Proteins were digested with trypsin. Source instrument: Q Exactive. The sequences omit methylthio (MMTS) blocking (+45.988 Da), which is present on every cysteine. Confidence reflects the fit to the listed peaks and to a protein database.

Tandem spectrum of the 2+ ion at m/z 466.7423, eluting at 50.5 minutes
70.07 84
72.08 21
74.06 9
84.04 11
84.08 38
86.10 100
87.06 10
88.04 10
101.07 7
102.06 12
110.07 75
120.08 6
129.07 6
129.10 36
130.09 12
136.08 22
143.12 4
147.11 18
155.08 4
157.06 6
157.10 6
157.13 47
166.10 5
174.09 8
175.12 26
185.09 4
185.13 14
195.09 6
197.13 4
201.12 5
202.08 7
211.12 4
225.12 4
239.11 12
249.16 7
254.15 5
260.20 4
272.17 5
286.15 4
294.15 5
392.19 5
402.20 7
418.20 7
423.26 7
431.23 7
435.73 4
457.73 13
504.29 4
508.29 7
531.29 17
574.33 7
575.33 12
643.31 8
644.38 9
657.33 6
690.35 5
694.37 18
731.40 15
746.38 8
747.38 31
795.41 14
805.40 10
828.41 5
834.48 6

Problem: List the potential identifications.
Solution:
  NSSLLNER (0.99)

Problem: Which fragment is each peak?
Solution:
84.04,imm(E-H2O)
86.10,imm(L/I)
87.06,a1
102.06,imm(E)
174.09,a2
175.12,y1
202.08,b2
286.15,y2-H2O
402.20,b4
418.20,y3
457.73,precursor-H2O²⁺
531.29,y4
731.40,y6

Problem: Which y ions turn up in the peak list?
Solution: y1, y3, y4 and y6.